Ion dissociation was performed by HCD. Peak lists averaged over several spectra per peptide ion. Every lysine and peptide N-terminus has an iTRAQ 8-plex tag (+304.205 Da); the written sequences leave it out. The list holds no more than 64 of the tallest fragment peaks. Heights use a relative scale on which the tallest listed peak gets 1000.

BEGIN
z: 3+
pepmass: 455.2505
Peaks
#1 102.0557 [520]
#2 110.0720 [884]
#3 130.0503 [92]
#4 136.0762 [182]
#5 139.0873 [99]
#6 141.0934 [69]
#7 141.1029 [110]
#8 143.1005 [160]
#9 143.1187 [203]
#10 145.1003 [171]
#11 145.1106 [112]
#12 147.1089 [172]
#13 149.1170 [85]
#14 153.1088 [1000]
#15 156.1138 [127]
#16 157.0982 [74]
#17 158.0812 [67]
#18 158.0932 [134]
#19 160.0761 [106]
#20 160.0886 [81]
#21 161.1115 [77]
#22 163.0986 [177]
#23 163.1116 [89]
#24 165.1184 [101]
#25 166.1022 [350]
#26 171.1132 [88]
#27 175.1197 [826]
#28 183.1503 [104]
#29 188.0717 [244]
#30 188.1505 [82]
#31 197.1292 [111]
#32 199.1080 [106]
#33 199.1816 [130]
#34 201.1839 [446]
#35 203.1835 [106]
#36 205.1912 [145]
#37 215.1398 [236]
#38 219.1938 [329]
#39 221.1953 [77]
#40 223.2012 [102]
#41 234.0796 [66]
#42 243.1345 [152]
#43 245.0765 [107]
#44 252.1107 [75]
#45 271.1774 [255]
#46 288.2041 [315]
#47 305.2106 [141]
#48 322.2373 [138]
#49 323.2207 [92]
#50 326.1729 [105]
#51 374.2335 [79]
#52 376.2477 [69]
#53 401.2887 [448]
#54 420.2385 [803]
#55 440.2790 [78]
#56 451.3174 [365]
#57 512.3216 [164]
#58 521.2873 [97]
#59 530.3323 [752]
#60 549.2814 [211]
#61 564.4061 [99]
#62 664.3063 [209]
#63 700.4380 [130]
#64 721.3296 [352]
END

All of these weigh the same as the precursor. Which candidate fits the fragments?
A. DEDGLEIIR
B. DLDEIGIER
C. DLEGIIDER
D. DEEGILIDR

DEDGLEIIR (A). Matching b and y ions: 9 for A, 2 for B, 2 for C and 3 for D.

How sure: almost certain
Peak labels:
102.0557 Imm-E
158.0932 y1-NH3
175.1197 y1
271.1774 y2-NH3
288.2041 y2
305.2106 tag ion
401.2887 y3
420.2385 b1
512.3216 y4-H2O
521.2873 a2
530.3323 y4
549.2814 b2
664.3063 b3
700.4380 y6
721.3296 b4